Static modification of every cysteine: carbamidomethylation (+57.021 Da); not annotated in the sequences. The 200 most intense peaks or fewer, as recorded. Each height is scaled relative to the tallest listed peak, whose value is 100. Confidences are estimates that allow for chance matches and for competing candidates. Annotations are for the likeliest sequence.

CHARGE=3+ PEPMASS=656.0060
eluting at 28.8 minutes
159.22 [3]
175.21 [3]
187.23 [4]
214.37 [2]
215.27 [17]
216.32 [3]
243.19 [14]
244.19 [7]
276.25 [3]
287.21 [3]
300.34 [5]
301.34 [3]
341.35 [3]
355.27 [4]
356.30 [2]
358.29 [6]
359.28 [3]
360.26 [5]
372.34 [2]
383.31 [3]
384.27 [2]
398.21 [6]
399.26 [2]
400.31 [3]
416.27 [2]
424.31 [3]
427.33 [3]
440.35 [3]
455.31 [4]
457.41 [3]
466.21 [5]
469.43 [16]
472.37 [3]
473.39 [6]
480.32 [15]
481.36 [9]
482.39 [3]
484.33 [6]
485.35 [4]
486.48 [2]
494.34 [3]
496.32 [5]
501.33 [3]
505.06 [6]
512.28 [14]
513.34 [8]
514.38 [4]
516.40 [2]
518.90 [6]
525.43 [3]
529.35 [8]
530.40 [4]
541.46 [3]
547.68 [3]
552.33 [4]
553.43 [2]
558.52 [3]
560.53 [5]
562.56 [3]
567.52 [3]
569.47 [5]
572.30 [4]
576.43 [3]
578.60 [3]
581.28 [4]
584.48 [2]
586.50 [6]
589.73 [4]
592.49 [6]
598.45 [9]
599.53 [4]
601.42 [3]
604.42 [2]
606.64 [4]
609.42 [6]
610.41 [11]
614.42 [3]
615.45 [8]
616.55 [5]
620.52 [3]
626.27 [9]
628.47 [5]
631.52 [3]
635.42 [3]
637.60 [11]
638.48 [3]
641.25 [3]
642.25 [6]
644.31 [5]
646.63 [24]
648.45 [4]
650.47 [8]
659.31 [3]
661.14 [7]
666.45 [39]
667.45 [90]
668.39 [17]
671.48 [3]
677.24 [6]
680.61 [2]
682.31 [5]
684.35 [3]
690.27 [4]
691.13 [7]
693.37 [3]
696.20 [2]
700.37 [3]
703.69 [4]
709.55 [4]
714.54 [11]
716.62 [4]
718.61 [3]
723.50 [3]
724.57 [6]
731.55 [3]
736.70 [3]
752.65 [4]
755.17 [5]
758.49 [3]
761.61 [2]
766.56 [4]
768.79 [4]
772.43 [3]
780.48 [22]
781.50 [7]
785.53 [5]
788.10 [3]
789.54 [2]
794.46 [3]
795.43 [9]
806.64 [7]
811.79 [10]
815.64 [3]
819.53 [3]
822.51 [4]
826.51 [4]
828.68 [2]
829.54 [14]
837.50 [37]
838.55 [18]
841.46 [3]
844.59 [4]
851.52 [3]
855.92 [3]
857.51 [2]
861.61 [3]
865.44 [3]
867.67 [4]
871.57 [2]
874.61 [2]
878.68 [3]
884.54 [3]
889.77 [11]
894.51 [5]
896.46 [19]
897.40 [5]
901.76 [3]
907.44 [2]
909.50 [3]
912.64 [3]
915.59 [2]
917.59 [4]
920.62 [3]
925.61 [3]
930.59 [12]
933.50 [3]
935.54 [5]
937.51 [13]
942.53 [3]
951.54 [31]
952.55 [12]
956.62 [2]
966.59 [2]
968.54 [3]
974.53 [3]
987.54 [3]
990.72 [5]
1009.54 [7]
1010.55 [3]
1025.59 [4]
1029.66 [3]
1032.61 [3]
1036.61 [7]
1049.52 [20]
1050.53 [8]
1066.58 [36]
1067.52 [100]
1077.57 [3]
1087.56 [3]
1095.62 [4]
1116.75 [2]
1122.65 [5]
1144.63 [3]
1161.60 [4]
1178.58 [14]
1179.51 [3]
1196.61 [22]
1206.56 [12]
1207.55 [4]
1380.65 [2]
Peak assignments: 360.26 = y4; 473.39 = y5 +I; 586.50 = y6 +I; 714.54 = y8 +GA; 829.54 = y9 +D; 930.59 = y10 +T; 1029.66 = y11 +V; 1144.63 = y12 +D; 480.32 = y15+++ +HGV; 837.50 = y17++ +VH; 529.35 = b4; 666.45 = b5 +H; 822.51 = b7 +GV; 937.51 = b8 +D; 469.43 = b8++; 1036.61 = b9 +V; 1380.65 = b13; 646.63 = b12-H2O++
Shortlist:
#1 YEVHHGVDVTDGAIIAAAK: 99%
PTMs: none
Formula: C87H136N24O28
Calculated monoisotopic mass: 1964.9956 Da
Intensity explained: 17%
Backbone bonds with an ion: 11 of 18
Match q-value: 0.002
Observed mass: 1964.996 Da
Residues the ladder does not order: Y1-E2, V3-H4, G6-V7, G12-A13, A16-K19

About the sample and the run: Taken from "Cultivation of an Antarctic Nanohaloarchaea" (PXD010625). Experimental condition: run type: fraction series; organism: Candidatus Nanohaloarchaeum antarcticus with Halorubrum lacusprofundi (enrichment co-culture); material: cells (whole cell protein extract); extract: SDS-PAGE gel slice, in-gel trypsin digest; fraction: gel slice 52-95 kDa. Digestion: trypsin. Which instrument? Orbitrap Fusion Lumos. Fragments were measured at unit resolution, so match them within 0.5 m/z.